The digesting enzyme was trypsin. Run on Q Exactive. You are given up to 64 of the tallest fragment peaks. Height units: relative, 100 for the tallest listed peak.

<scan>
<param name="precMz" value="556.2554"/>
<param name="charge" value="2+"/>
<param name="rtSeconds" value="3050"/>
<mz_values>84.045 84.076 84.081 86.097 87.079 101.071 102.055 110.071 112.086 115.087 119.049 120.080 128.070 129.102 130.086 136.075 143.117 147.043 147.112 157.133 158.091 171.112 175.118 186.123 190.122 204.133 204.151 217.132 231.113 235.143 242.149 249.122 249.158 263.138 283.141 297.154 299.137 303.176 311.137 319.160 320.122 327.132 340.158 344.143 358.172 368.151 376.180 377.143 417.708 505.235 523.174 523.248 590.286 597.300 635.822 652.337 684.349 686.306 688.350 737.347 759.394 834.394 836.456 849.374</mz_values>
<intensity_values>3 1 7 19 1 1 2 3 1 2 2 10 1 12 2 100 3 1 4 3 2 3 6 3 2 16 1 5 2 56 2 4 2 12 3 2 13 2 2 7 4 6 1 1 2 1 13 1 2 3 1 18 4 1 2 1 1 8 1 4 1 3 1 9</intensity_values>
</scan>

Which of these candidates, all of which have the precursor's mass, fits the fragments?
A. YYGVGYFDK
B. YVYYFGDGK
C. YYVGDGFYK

B. Matched b and y ion counts: 2 for A, 8 for B and 3 for C.

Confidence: 0.99
Annotated peaks: 84.081 imm K-NH3, 120.080 imm F, 129.102 y1-H2O, 130.086 y1-NH3, 136.075 imm Y, 147.112 y1, 186.123 y2-H2O, 204.133 y2, 235.143 a2, 263.138 b2, 283.141 internal-YF-CO, 299.137 internal-YY-CO, 311.137 internal-YF, 319.160 y3, 320.122 internal-FGD, 327.132 internal-YY, 358.172 y4-H2O, 376.180 y4, 377.143 internal-FGDG, 505.235 y5-H2O, 523.248 y5, 686.306 y6, 849.374 y7